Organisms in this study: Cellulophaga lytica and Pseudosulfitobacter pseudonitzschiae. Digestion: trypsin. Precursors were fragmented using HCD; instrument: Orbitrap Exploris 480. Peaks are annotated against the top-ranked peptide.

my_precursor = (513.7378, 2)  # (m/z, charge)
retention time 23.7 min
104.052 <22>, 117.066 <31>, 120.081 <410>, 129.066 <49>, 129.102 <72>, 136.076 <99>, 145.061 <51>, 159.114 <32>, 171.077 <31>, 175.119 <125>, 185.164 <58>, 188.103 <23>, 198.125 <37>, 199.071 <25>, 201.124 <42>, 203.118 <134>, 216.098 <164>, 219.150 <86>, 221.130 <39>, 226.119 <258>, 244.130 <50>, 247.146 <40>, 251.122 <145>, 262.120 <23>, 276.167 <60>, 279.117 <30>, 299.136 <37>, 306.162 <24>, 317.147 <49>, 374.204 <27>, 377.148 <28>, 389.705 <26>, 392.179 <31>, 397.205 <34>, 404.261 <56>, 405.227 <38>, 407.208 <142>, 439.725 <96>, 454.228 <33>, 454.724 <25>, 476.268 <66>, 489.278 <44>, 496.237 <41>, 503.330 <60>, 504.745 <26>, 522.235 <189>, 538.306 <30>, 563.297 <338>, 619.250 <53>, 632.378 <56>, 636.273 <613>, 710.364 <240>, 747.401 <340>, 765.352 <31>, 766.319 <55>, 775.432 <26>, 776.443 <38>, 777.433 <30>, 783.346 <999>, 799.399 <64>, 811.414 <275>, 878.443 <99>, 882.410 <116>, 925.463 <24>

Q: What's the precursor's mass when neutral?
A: The neutral mass is 1025.461 Da, from (m/z − 1.00728) × 2.

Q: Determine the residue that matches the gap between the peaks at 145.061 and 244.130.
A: The distance between the peaks is 99.069, which fits the residue mass of valine (V), 99.068.

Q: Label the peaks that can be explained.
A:
104.052	imm. M
117.066	a2
120.081	imm. F
145.061	b2
175.119	y1
219.150	internal VF-CO
226.119	b3-H2O
244.130	b3
247.146	internal VF
262.120	internal FN
276.167	y2
377.148	internal FND
392.179	y6++
407.208	y3
522.235	y4
619.250	y5-NH3
636.273	y5
766.319	y6-NH3
783.346	y6
882.410	y7

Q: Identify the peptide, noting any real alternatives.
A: GSVFNDMTR
ID confidence: 99%
Probably mixed in: TNTFSAVMR (2+, m/z 513.76): b2 216.098, y2 306.162, b3 317.147, y3 405.227, y4 476.268, y5 563.297, y6 710.364, y7 811.414, y8 925.463